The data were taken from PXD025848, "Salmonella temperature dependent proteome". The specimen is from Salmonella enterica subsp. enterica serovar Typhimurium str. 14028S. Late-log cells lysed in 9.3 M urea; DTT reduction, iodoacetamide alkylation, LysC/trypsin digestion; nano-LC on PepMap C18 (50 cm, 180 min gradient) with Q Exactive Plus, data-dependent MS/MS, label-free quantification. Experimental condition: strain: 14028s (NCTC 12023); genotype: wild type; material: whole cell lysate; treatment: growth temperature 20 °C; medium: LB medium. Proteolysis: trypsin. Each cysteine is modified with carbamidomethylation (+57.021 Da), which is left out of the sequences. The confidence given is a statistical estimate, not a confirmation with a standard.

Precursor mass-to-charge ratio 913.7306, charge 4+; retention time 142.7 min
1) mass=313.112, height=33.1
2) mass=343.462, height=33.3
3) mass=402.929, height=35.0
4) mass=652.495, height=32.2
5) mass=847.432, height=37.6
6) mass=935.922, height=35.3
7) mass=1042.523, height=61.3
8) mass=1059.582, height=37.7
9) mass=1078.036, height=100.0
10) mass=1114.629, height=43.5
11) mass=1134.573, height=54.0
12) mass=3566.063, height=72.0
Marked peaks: 1114.629 -> y_12, 1042.523 -> b_18^2, 1078.036 -> b_19^2, 1134.573 -> b_20^2
Candidates:
* RDLDESPVRITPFLDDVDALAQAGAAIIAVDGTAR	60%
* something unlisted	40%
Neutral mass: 3650.893 Da